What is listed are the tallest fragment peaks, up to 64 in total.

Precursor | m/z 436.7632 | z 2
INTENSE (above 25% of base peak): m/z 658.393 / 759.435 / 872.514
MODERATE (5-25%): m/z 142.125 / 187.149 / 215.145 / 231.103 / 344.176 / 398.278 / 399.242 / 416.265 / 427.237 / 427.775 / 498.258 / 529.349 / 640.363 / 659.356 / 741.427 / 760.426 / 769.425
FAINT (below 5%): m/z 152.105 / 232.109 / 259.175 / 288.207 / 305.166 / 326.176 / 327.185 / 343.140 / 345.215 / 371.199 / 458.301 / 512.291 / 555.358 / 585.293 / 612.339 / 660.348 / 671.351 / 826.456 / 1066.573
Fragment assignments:
| m/z | ion |
|---|---|
| 288.21 | y2 |
| 326.18 | b3-18 |
| 344.18 | b3 |
| 399.24 | y3-17 |
| 416.27 | y3 |
| 529.35 | y4 |
| 658.39 | y5 |
| 741.43 | y6-18 |
| 759.44 | y6 |
Ranking: {"LTELQLR": "very strong"}
Molecular formula: C38H69N11O12 | Backbone bonds with an ion: 5 of 6 | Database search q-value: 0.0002

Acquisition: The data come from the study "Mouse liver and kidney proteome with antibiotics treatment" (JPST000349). Organism: Mus musculus. The proteins were cleaved with trypsin. Data acquired on TripleTOF 5600.